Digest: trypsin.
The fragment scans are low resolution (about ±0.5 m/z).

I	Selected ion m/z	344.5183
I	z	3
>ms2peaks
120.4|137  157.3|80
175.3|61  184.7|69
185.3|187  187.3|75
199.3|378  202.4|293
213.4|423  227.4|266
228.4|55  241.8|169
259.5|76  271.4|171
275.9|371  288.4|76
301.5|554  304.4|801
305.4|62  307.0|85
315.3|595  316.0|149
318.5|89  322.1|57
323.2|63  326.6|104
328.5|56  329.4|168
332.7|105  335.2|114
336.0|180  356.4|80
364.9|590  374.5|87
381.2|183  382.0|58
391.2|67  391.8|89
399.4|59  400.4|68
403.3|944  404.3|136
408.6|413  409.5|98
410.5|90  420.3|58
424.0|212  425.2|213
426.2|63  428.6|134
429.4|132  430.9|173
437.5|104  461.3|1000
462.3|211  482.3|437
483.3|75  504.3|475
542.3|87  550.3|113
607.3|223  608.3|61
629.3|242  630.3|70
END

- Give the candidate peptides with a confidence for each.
    RNPGGFVER [99%]

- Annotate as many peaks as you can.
  403.3 y3, 202.4 y3(2+), 550.3 y4, 275.9 y4(2+), 607.3 y5, 304.4 y5(2+), 332.7 y6(2+), 381.2 y7(2+), 184.7 b3(2+), 425.2 b4, 213.4 b4(2+), 482.3 b5, 241.8 b5(2+), 629.3 b6, 315.3 b6(2+), 364.9 b7(2+), 404.3 y3+i, 426.2 b4+i, 483.3 b5+i, 608.3 y5+i, 630.3 b6+i

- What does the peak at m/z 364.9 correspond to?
  Ion: b7(2+). m/z: 364.9. Corresponds to the first 7 residues (RNPGGFV), charge 2+.

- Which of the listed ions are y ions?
  y3, y4, y5, y6 and y7.

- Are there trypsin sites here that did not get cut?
  Number missed: 1, directly after R1.

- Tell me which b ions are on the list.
  b3, b4, b5, b6 and b7.